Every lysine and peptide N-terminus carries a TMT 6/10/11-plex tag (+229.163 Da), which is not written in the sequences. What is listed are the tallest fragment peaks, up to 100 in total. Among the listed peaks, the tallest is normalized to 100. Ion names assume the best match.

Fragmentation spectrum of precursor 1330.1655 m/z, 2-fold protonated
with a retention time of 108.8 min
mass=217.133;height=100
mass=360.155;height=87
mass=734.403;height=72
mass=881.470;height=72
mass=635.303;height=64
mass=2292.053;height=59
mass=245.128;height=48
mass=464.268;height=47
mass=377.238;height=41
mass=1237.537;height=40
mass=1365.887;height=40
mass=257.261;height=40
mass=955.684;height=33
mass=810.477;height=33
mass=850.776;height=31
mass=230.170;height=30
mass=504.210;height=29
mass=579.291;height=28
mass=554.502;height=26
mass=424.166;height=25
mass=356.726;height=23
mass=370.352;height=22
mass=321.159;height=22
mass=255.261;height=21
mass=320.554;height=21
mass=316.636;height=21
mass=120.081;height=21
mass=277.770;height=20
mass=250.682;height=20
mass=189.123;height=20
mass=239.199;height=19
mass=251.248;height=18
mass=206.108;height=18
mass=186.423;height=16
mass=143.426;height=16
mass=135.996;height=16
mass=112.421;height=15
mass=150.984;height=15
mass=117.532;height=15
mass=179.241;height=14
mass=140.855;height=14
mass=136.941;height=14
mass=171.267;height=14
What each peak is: [(189.123, "y(2)+"), (635.303, "y(6)+"), (377.238, "b(1)+"), (464.268, "b(2)+"), (734.403, "b(5)+"), (881.470, "b(6)+"), (360.155, "int. PFD"), (504.210, "int. PFDSG"), (120.081, "immonium F"), (230.170, "tag ion")]
Suggested sequence: FSVGNFLAGESWISGSGVPFDSGL
How sure: 90%
Modifications: only the fixed ones | Formula: C120[13C]4H180N27[15N]O37 | Monoisotopic mass: 2658.3169 Da | Mass error: -0.2 ppm | Intensity explained: 35% | Bond coverage: 6 of 23 | Protein: Pectinesterase (KIW84_070320, A0A9D4VGH9) | Location: 512-535 | Protein's organism: Pisum sativum | Residues whose order the peaks leave open: V3-N5, L7-V18, P19-S22, G23-L24

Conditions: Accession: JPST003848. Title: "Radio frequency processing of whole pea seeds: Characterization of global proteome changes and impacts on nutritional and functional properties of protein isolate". The sample comes from Lathyrus oleraceus subsp. oleraceus. Sample conditions: material: seed protein isolate. The peptides come from proteins digested with trypsin. Acquisition was done on Q Exactive.